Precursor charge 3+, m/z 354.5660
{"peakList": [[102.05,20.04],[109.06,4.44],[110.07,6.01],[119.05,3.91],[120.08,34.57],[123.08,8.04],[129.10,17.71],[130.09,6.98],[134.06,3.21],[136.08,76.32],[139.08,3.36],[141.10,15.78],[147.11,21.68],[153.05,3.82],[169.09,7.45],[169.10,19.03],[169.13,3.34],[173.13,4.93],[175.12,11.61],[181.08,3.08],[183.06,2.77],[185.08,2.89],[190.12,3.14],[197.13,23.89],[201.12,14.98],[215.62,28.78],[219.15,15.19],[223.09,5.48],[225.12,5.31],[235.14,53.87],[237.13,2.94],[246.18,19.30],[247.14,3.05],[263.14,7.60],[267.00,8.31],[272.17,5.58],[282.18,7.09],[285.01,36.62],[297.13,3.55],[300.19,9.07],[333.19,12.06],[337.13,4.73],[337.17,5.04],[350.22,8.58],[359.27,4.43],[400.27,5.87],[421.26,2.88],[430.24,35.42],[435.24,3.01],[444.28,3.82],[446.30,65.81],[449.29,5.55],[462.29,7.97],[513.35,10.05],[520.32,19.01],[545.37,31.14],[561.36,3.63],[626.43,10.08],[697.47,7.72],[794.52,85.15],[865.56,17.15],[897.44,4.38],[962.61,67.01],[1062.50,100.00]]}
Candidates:
#1 VPAPAILKPR (prob. 99%)
Modified residues: none
Chemical formula: C50H88N14O11
Theoretical neutral mass: 1060.6757 Da
Precursor error: +0.4 ppm
Intensity explained: 24%
Backbone bonds with an ion: 9 of 9
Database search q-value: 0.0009
Precursor neutral mass: 1060.676 Da
Fragment ions: 175.12 (y1) | 272.17 (y2) | 400.27 (y3) | 513.35 (y4) | 626.43 (y5) | 697.47 (y6) | 794.52 (y7) | 865.56 (y8) | 962.61 (y9) | 197.13 (b2) | 169.13 (a2) | 282.18 (internal PAI)

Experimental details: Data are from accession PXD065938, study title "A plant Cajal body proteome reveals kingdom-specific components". The sample material stems from Nicotiana benthamiana. Sample details: material: leaf nuclear fractions and isolated Cajal bodies; extract: fluorescence-activated sorted nuclei and particles, crosslink reversed; method: label-free, Orbitrap Exploris 480, top20 HCD; pooled peak list. Protease: trypsin. Peaks come from MaxQuant's processed lists, in which most multiply charged fragments are given as 1+.